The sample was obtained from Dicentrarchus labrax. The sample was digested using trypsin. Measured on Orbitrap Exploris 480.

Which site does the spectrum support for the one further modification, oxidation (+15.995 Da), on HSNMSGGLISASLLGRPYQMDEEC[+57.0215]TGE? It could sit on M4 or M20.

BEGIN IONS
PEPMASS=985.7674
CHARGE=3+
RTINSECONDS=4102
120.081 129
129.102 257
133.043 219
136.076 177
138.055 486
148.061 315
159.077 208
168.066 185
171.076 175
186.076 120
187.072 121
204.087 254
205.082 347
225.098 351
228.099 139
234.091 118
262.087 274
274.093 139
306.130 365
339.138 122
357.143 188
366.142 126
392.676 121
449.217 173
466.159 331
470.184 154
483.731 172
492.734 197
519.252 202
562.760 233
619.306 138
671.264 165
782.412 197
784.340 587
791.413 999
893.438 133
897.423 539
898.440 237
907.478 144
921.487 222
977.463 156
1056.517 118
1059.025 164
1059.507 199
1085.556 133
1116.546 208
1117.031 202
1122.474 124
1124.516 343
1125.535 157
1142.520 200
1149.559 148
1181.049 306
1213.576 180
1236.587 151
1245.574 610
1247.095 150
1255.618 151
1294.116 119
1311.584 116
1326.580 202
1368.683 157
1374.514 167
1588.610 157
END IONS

The modification lies on M20, hence HSNMSGGLISASLLGRPYQM[+15.9949]DEEC[+57.0215]TGE. Compatible with b8 at 784.340, b16²⁺ at 791.413 and b9 at 897.423: M20. Not compatible: M4.

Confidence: confident
Assignments: 148.061 -> y1, 205.082 -> y2, 306.130 -> y3, 466.159 -> y4, 225.098 -> b2, 339.138 -> b3, 470.184 -> b4, 671.264 -> b7, 784.340 -> b8, 392.676 -> b8²⁺, 897.423 -> b9, 449.217 -> b9²⁺, 492.734 -> b10²⁺, 1142.520 -> b12, 1255.618 -> b13, 1368.683 -> b14, 791.413 -> b16²⁺, 921.487 -> b18²⁺, 1059.025 -> b20²⁺, 1116.546 -> b21²⁺, 1181.049 -> b22²⁺, 1245.574 -> b23²⁺, 187.072 -> y2-H2O, 483.731 -> b10-H2O²⁺, 519.252 -> b11-H2O²⁺, 1124.516 -> b12-H2O, 562.760 -> b12-H2O²⁺, 619.306 -> b13-H2O²⁺, 782.412 -> b16-H2O²⁺, 1236.587 -> b23-H2O²⁺, 159.077 -> int. SA, 234.091 -> int. C[+57.0215]T-CO, 262.087 -> int. C[+57.0215]T, 133.043 -> immonium C(cam), 136.076 -> immonium Y